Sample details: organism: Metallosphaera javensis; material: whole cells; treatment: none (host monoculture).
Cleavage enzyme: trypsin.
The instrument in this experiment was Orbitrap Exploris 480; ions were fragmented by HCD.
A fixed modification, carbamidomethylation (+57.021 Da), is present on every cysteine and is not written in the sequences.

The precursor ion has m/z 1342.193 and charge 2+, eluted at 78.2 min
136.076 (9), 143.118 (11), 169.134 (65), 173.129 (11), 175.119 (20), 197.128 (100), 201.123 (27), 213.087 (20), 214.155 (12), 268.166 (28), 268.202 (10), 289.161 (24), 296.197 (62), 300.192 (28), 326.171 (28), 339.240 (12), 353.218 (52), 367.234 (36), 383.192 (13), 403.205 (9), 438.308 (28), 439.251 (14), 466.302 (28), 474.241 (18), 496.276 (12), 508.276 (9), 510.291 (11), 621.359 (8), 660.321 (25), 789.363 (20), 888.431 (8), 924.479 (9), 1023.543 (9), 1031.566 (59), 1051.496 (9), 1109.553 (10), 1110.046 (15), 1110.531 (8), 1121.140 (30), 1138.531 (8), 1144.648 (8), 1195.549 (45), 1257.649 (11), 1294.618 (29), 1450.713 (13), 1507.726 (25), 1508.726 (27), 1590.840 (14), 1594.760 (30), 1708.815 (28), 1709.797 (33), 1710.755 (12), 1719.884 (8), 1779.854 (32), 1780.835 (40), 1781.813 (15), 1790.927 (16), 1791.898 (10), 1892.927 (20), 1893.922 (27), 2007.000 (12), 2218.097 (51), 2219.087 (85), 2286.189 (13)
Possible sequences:
1. GIPVVPDILANSGGVVGSYVEWANNR - secure
Calculated mass: 2682.3766 Da
Backbone bonds with an ion: 20 of 25
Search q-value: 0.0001
Precursor neutral mass: 2682.371 Da
Residues the ladder does not order: G1-P3, P6-I8, G14-V15
Explained peaks: y21+i = 2219.087, int PVV = 296.197, y21 = 2218.097, y10 = 1195.549, b4 = 367.234, y17 = 1779.854, y15 = 1594.760, y11 = 1294.618, b5 = 466.302, a5 = 438.308, int PDI = 326.171, y16 = 1708.815, b3 = 268.166, y18+i = 1893.922, y14+i = 1508.726, y14 = 1507.726, y5 = 660.321, y2 = 289.161, y1 = 175.119, y18 = 1892.927, y6 = 789.363, y4 = 474.241, y21(2+)+i = 1110.046, y13 = 1450.713, a4 = 339.240, int PDILA = 510.291, a2 = 143.118, y21(2+) = 1109.553, y3 = 403.205, int PVVPD = 508.276, y8 = 1051.496, Imm-Y = 136.076, y7 = 888.431, int PVVPDI = 621.359, y9 = 1138.531